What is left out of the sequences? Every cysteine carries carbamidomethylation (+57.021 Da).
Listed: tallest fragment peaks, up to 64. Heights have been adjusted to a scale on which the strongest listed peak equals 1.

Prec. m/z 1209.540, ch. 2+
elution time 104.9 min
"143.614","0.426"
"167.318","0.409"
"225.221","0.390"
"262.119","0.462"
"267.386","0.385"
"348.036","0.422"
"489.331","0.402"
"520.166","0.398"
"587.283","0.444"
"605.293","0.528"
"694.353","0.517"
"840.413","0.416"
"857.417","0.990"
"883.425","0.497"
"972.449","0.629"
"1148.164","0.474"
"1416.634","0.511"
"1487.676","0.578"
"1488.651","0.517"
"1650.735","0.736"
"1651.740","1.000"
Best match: ETFNLYYAESDLDYGTNFQK
Confidence: 0.90
Alternative assignments: n/a
Mods: none | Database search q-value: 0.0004 | From protein: Ephrin type-A receptor 2 (EPHA2, P29317) | Position in protein: 117-136 | Protein's organism: Homo sapiens | Order not fixed by the main ion series: E1-L5, E9-L12, G15-K20
Peak annotations: 694.35 (y6) | 857.42 (y7) | 972.45 (y8) | 1416.63 (y12) | 1487.68 (y13) | 1650.74 (y14) | 605.29 (b5) | 587.28 (b5-H2O) | 262.12 (int. FN) | 1651.74 (y14 iso1)

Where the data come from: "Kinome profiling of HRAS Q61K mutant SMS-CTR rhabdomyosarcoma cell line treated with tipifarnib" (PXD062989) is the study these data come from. Sample species: Homo sapiens. The sample: strain: SMS-CTR; material: rhabdomyosarcoma cell line; genotype: HRAS Q61K mutant; extract: multiplexed kinase inhibitor bead enrichment. The digestion used trypsin. The instrument was Q Exactive HF, and the fragmentation method was HCD.